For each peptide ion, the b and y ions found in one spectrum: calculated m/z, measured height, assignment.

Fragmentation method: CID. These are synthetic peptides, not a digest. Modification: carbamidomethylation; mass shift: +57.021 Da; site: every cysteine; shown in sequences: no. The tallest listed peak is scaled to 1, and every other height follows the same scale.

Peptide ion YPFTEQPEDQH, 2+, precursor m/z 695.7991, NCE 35
261.123;0.073 b2
284.135;0.103 y2
313.132;0.015 y5^2
377.162;0.004 y6^2
399.162;0.085 y3
408.192;0.089 b3
441.683;0.013 y7^2
492.207;0.030 y8^2
509.239;0.069 b4
528.205;0.025 y4
565.741;0.102 y9^2
614.267;0.524 y10^2
625.258;1.000 y5
638.282;0.151 b5
753.316;0.056 y6
766.341;0.374 b6
863.393;0.008 b7
882.359;0.183 y7
983.406;0.344 y8
992.436;0.083 b8
1107.463;0.475 b9
1130.475;0.253 y9
1227.528;0.018 y10
1235.521;0.172 b10

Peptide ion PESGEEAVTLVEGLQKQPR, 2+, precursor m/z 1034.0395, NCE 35
314.135;0.024 b3
371.156;0.023 b4
400.230;0.099 y3
500.199;0.169 b5
528.325;0.113 y4
584.346;0.021 y10^2
629.241;0.177 b6
656.384;0.256 y5
684.404;0.031 y12^2
700.278;0.245 b7
719.922;0.026 y13^2
769.468;0.173 y6
784.444;0.139 y14^2
799.347;0.258 b8
826.489;0.865 y7
834.428;0.014 b16^2
848.965;0.024 y15^2
877.476;0.092 y16^2
898.457;0.036 b17^2
900.395;0.121 b9
920.992;0.671 y17^2
955.532;0.928 y8
985.513;0.101 y18^2
1013.479;0.128 b10
1054.600;0.699 y9
1112.547;0.127 b11
1167.684;0.421 y10
1241.590;0.100 b12
1268.732;1.000 y11
1298.611;0.032 b13
1367.801;0.306 y12
1411.695;0.048 b14
1438.838;0.215 y13
1539.754;0.026 b15
1567.880;0.076 y14
1667.849;0.067 b16
1696.923;0.016 y15
1753.944;0.005 y16
1795.907;0.099 b17
1840.976;0.011 y17
1892.960;0.003 b18
1970.019;0.001 y18

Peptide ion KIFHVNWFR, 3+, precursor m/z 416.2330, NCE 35
175.119;0.707 y1
195.131;0.011 b3^2
242.186;0.219 b2
254.637;0.018 y3^2
263.660;0.051 b4^2
311.658;0.040 y4^2
313.195;0.092 b5^2
322.187;0.153 y2
370.216;0.699 b6^2
389.255;0.123 b3
429.722;0.391 y6^2
463.256;0.768 b7^2
503.256;1.000 y7^2
508.267;0.441 y3
526.314;0.299 b4
536.790;0.102 b8^2
559.798;0.808 y8^2
622.310;0.646 y4
625.382;0.021 b5
721.378;0.140 y5
739.425;0.003 b6
858.437;0.046 y6
925.504;0.004 b7
1005.505;0.002 y7

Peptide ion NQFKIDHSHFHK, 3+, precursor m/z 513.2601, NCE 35
147.113;0.022 y1
216.124;0.002 y3^2
243.109;0.249 b2
259.640;0.005 b4^2
284.172;0.029 y2
284.653;0.029 y4^2
316.182;0.002 b5^2
328.169;0.057 y5^2
390.177;0.146 b3
396.699;0.534 y6^2
431.240;0.065 y3
442.225;0.104 b7^2
454.212;0.069 y7^2
485.741;0.115 b8^2
518.272;0.010 b4
554.270;0.039 b9^2
568.299;0.099 y4
627.804;0.098 b10^2
631.356;0.065 b5
648.336;0.765 y10^2
655.331;0.140 y5
696.334;1.000 b11^2
712.365;0.052 y11^2
746.383;0.500 b6
792.390;0.027 y6
883.442;0.058 b7
907.417;0.004 y7
970.474;0.014 b8
1020.501;0.008 y8
1107.533;0.003 b9
1254.601;0.013 b10

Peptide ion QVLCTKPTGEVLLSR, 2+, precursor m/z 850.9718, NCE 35
262.151;0.014 y2
341.218;0.033 b3
375.235;0.040 y3
387.229;0.004 y7^2
414.226;0.002 b7^2
486.280;0.010 y9^2
488.319;0.040 y4
493.260;0.020 b9^2
501.249;0.017 b4
550.327;0.018 y10^2
557.782;0.007 b10^2
587.388;0.055 y5
600.851;0.032 y11^2
602.297;0.038 b5
607.316;0.005 b11^2
663.858;0.003 b12^2
680.866;0.097 y12^2
716.430;0.013 y6
720.400;0.009 b13^2
730.392;0.041 b6
737.408;0.151 y13^2
773.452;0.046 y7
786.943;0.037 y14^2
827.444;0.026 b7
874.499;0.030 y8
928.492;0.009 b8
971.552;1.000 y9
985.514;0.007 b9
1099.647;0.146 y10
1114.556;0.014 b10
1200.695;0.124 y11
1213.625;0.008 b11
1326.709;0.012 b12
1360.725;0.076 y12
1439.793;0.015 b13
1473.809;0.046 y13
1526.825;0.009 b14
1572.878;0.002 y14

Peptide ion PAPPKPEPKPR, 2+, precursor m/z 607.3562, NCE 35
169.097;0.002 b2
175.119;0.002 y1
266.150;0.010 b3
272.172;0.013 y2
359.200;0.009 b7^2
400.267;0.003 y3
407.727;0.005 b8^2
426.259;0.019 y7^2
497.319;0.111 y4
523.311;1.000 y9^2
558.830;0.021 y10^2
588.350;0.002 b6
626.362;0.015 y5
717.393;0.064 b7
723.415;0.082 y6
851.510;0.002 y7
942.541;0.008 b9
948.562;0.024 y8
1039.594;0.009 b10
1045.615;0.019 y9

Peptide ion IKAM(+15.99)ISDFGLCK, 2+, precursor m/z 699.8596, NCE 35
242.186;0.103 b2
307.143;0.118 y2
313.223;0.037 b3
370.176;0.003 y6^2
420.228;0.026 y3
460.259;0.077 b4
470.234;0.026 y8^2
477.249;0.096 y4
490.250;0.008 b9^2
543.752;0.008 y9^2
546.792;0.016 b10^2
573.343;0.116 b5
579.270;0.038 y10^2
624.317;0.781 y5
626.807;0.027 b11^2
643.318;0.516 y11^2
660.375;0.043 b6
739.344;0.101 y6
775.402;0.520 b7
826.376;0.476 y7
922.470;0.056 b8
939.460;0.282 y8
979.492;0.043 b9
1086.496;0.209 y9
1092.576;0.181 b10
1157.533;1.000 y10
1252.606;0.111 b11
1285.628;0.006 y11

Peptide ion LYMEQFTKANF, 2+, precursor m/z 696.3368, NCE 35
277.155;0.126 b2
280.129;0.082 y2
351.166;0.058 y3
364.192;0.002 y6^2
408.195;0.039 b3
428.222;0.011 y7^2
479.261;0.152 y4
492.743;0.010 y8^2
521.257;0.047 b8^2
537.238;0.070 b4
556.776;0.075 b9^2
558.263;0.184 y9^2
580.309;0.167 y5
613.797;1.000 b10^2
639.795;0.039 y10^2
665.296;0.287 b5
727.377;0.148 y6
812.365;0.114 b6
855.436;0.091 y7
913.412;0.141 b7
984.479;0.100 y8
1041.507;0.173 b8
1112.544;0.283 b9
1115.519;0.151 y9
1226.587;0.075 b10
1278.582;0.004 y10

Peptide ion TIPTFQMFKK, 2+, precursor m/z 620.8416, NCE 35
215.139;0.016 b2
275.208;0.001 y2
312.192;0.002 b3
341.191;0.001 y5^2
413.239;0.001 b4
414.725;0.001 y6^2
422.276;0.003 y3
465.249;0.001 y7^2
513.776;1.000 y8^2
547.789;0.003 b9^2
553.317;0.003 y4
560.308;0.001 b5
570.318;0.004 y9^2
681.375;0.003 y5
688.366;0.003 b6
819.407;0.001 b7
828.444;0.010 y6
929.491;0.011 y7
966.475;0.002 b8
1026.544;0.159 y8
1094.570;0.006 b9

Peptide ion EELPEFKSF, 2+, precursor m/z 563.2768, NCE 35
166.086;0.020 y1
253.118;0.062 y2
259.092;0.116 b2
329.166;0.001 y5^2
372.177;0.119 b3
377.692;1.000 y6^2
381.213;0.306 y3
434.234;0.146 y7^2
437.221;0.003 b7^2
469.229;0.003 b4
480.737;0.013 b8^2
498.755;0.002 y8^2
528.282;0.177 y4
598.272;0.020 b5
657.324;0.060 y5
745.340;0.030 b6
754.377;0.894 y6
867.461;0.096 y7
873.435;0.031 b7
960.467;0.028 b8
996.504;0.001 y8

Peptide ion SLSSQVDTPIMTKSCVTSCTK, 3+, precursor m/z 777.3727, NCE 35
248.115;0.001 y4^2
248.160;0.001 y2
288.155;0.024 b3
298.639;0.004 y5^2
348.173;0.004 y6^2
375.187;0.004 b4
408.191;0.009 y3
428.189;0.006 y7^2
495.223;0.022 y4
503.246;0.036 b5
535.752;0.032 y9^2
586.276;0.079 y10^2
596.271;0.055 y5
602.314;0.076 b6
695.339;0.042 y6
708.338;0.013 y12^2
717.341;0.050 b7
738.374;0.012 b14^2
756.865;0.198 y13^2
807.388;0.154 y14^2
818.389;0.044 b8
818.389;0.044 b15^2
864.902;0.730 y15^2
867.924;0.015 b16^2
914.436;0.673 y16^2
915.442;0.035 b9
918.448;0.021 b17^2
942.402;0.022 y8
978.465;0.229 y17^2
1021.981;0.345 y18^2
1028.526;0.019 b10
1065.497;1.000 y19^2
1070.497;0.016 y9
1092.503;0.018 b20^2
1159.566;0.010 b11
1171.545;0.004 y10
1260.614;0.012 b12
1302.585;0.003 y11
1388.709;0.002 b13
1475.741;0.001 b14
1613.770;0.001 y14